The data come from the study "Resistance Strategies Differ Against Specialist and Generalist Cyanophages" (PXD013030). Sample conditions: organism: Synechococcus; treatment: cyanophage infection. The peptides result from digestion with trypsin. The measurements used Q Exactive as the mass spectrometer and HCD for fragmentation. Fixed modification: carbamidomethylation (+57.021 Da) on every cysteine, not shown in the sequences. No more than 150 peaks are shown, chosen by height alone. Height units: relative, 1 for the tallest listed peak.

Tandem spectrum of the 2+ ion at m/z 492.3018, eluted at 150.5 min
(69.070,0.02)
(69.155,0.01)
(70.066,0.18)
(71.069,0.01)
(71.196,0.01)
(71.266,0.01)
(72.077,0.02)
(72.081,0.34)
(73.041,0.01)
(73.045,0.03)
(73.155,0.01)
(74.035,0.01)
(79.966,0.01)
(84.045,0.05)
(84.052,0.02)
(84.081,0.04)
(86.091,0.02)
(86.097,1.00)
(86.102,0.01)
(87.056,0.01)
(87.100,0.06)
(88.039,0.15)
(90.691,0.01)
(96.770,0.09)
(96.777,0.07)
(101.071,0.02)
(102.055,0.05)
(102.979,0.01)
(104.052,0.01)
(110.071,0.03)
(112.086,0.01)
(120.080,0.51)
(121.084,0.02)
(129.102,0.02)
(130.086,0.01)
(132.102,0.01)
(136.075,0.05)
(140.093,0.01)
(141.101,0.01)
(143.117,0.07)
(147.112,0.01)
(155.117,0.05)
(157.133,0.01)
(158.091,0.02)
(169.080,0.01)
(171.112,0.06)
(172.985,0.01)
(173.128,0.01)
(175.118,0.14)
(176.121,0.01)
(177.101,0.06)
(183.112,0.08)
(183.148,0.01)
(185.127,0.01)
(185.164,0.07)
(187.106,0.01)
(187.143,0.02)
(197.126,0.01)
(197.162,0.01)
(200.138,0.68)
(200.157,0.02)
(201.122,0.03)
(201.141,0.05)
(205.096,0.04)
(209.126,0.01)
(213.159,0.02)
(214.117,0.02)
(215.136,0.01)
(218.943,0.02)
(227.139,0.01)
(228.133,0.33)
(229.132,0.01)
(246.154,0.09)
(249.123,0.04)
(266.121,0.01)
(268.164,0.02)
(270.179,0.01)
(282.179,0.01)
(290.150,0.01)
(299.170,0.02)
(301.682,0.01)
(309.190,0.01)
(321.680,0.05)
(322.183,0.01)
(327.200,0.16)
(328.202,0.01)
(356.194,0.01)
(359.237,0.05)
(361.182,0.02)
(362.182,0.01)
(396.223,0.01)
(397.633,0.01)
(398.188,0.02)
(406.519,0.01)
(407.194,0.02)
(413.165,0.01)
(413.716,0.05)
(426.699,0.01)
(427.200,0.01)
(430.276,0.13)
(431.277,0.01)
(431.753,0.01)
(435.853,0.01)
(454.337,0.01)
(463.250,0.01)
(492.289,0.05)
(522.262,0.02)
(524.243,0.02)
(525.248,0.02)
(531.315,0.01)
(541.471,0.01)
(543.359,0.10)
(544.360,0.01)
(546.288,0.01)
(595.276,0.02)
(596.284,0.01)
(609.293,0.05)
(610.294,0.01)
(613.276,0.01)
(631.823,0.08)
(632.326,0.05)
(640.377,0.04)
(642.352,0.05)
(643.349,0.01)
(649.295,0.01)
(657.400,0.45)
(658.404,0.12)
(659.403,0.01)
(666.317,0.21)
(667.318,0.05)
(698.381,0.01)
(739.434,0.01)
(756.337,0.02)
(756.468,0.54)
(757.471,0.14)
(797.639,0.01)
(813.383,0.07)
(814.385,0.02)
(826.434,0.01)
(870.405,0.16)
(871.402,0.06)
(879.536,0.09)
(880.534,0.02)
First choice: NLVNLAIAR (prob. 0.99)
Calculated monoisotopic mass: 982.5924 Da; Error: -3.4 ppm; Matched intensity: 56%; Cleavages seen: 7 of 8; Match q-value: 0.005; Order not shown by the fragments: N1-L2
Peak assignments:
immonium V 72.081
immonium L/I 86.097
a1 87.056
immonium L/I isotope 87.100
immonium R-17 112.086
int. LA-28 157.133
y1-17 158.091
y1 175.118
y1 isotope 176.121
int. LA 185.127
int. LV-28 185.164
a2 200.138
a2 isotope 201.141
int. LV 213.159
int. VN 214.117
b2 228.133
y2 246.154
int. NLA 299.170
b3-18 309.190
b3 327.200
b3 isotope 328.202
y3 359.237
y4 430.276
y4 isotope 431.277
y5 543.359
y5 isotope 544.360
y6-17 640.377
y6 657.400
y6 isotope 658.404
y6 2nd isotope 659.403
y7 756.468
y7 isotope 757.471
Probable second peptide in the scan: KLVIPPDLAYGER/3 at m/z 490.95, with y3 361.182, b4 454.337, y4 524.243, y5 595.276